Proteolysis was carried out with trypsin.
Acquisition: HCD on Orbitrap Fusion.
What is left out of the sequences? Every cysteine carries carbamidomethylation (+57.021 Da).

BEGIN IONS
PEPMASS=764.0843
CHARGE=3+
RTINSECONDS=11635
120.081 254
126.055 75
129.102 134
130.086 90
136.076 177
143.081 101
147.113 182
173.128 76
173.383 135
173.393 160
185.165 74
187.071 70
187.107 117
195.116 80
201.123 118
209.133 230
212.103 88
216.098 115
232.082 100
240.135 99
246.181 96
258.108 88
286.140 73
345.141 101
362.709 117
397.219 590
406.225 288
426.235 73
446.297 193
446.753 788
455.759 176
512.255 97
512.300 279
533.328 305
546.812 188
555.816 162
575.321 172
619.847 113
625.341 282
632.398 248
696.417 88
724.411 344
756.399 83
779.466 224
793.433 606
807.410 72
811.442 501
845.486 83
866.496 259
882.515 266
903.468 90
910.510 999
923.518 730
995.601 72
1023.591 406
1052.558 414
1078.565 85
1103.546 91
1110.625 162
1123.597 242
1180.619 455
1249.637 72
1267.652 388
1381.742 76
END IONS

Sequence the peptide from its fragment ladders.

The precursor at m/z 764.0843, charge 3+, has a neutral mass of 2289.231 Da.

y ions read from the C-terminal end; the starting point is water plus a proton (19.018):
y1 147.113: +128.095 = K
y2 246.181: +99.068 = V
y4 446.297: +200.116 = a gap that fits L/I + S, or T + V (order open)
y5 533.328: +87.031 = S
y6 632.398: +99.070 = V
y7 779.466: +147.068 = F
y8 866.496: +87.030 = S
y9 923.518: +57.022 = G
y10 1052.558: +129.040 = E
y11 1123.597: +71.039 = A
y12 1180.619: +57.022 = G
y13 1267.652: +87.033 = S
Delta (MH+ - last y): 1022.59 = a gap of unknown composition

b series, N-terminal end first, starting from the mass of a proton (1.007):
b ion 512.255: +511.248 = a gap of unknown composition
b ion 625.341: +113.086 = L/I
b ion 724.411: +99.070 = V
b ion 811.442: +87.031 = S
b ion 910.510: +99.068 = V
b ion 1023.591: +113.081 = L/I
b ion 1110.625: +87.034 = S

That gives [gap 511.248]LVSVLSGAEGSFVS[gap 200.116]VK; these steps do not settle the rest. Mass does not tell L from I, so L stands for either.

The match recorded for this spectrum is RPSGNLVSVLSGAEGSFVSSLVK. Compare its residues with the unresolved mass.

511.248: RPSGN, 511.250 by calculation
200.116: SL, 200.116 by calculation
Its calculated mass is 2289.233 Da, and the precursor gives 2289.231.

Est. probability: 99%
Ion assignments: 120.081 [Imm-F] | 129.102 [y1-18] | 130.086 [y1-17] | 147.113 [y1] | 173.128 [internal LS-28] | 187.071 [internal EG] | 187.107 [internal VS] | 201.123 [internal LS] | 216.098 [internal SGA] | 246.181 [y2] | 258.108 [internal GAE] | 345.141 [internal SGAE] | 362.709 [b7(2+)] | 397.219 [b8-18(2+)] | 406.225 [b8(2+)] | 446.297 [y4] | 446.753 [b9-18(2+)] | 455.759 [b9(2+)] | 512.255 [b5] | 512.300 [b10(2+)] | 533.328 [y5] | 546.812 [b11-18(2+)] | 555.816 [b11(2+)] | 575.321 [b12-18(2+)] | 619.847 [b13(2+)] | 625.341 [b6] | 632.398 [y6] | 696.417 [a7] | 724.411 [b7] | 756.399 [b16(2+)] | 779.466 [y7] | 793.433 [b8-18] | 811.442 [b8] | 866.496 [y8] | 882.515 [a9] | 910.510 [b9] | 923.518 [y9] | 995.601 [a10] | 1023.591 [b10] | 1052.558 [y10] | 1110.625 [b11] | 1123.597 [y11] | 1180.619 [y12] | 1249.637 [y13-18] | 1267.652 [y13]